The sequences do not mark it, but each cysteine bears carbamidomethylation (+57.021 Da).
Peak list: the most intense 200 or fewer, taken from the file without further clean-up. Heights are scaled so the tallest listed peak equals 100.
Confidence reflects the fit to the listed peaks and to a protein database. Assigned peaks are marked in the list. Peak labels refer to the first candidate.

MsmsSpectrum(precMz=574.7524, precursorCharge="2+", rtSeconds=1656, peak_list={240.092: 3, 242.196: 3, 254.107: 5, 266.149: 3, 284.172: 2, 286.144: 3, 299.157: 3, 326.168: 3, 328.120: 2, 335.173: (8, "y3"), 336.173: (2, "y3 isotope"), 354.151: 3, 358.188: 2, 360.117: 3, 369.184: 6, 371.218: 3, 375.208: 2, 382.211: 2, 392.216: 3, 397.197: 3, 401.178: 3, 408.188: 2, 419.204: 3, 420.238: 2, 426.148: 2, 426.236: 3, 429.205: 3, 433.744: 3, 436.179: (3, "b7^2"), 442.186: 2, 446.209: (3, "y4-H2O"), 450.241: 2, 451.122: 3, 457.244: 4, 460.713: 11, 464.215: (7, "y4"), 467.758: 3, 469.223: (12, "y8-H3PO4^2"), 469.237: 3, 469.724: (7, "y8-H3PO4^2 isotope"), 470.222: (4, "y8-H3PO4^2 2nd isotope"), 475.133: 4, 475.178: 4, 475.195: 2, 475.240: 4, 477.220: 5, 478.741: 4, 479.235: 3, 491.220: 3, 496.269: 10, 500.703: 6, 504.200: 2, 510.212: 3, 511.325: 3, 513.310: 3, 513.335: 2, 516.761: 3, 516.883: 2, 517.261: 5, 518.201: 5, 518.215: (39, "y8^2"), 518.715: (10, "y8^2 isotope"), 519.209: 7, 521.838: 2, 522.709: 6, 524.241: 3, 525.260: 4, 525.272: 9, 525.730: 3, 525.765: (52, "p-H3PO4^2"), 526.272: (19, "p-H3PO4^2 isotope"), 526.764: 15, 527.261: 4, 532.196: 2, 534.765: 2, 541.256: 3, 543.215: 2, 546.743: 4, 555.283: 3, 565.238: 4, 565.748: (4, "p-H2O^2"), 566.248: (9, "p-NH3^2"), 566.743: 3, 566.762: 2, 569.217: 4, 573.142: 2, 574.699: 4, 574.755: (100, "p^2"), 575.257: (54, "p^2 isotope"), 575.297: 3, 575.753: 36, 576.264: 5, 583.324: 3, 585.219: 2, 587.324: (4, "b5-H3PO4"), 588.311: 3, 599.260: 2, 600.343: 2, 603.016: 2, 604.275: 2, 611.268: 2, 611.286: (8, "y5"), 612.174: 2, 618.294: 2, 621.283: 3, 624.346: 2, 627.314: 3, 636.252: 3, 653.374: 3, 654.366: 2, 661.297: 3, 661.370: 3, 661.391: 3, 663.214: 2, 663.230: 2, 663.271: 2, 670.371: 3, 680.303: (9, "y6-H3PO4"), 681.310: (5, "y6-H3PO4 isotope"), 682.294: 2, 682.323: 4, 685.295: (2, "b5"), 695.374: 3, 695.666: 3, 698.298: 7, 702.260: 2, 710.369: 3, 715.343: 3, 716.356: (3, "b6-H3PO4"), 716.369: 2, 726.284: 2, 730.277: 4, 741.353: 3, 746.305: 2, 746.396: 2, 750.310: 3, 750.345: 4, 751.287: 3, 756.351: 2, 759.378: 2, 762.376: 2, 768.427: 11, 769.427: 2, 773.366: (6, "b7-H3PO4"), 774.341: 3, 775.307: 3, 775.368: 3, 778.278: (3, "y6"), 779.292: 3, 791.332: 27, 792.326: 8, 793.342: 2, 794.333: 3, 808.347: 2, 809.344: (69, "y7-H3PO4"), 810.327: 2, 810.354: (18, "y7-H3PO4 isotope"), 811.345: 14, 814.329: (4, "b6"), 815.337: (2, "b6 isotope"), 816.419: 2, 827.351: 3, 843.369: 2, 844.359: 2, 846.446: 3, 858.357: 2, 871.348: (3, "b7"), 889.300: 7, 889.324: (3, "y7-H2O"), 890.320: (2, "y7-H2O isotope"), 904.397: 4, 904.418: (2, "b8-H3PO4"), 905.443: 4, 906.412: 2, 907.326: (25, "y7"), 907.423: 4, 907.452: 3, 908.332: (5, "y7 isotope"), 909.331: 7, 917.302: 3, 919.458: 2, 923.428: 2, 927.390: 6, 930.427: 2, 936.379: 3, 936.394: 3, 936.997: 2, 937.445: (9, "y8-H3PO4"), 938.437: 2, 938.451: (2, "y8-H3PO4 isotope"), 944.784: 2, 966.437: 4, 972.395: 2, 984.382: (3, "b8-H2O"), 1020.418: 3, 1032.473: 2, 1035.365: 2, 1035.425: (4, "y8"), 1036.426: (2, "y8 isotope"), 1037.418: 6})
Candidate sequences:
1. LKES(ph)FEGMK: 0.99
Formula: C47H78N11O18PS | Monoisotopic mass: 1147.4985 Da | Share of listed intensity explained: 47% | Backbone bonds with an ion: 7 of 8 | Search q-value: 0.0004 | Source protein: Transmembrane protein 87A (TMEM87A, Q8NBN3) | Organism: Homo sapiens | Precursor neutral mass: 1147.490 Da | Peptide ends: one end was not made by the enzyme | Order taken from the database: M8-K9

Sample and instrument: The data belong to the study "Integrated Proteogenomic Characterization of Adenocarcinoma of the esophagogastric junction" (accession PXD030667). The sample material stems from Homo sapiens. Digestion enzyme: trypsin. MS used: autoflex.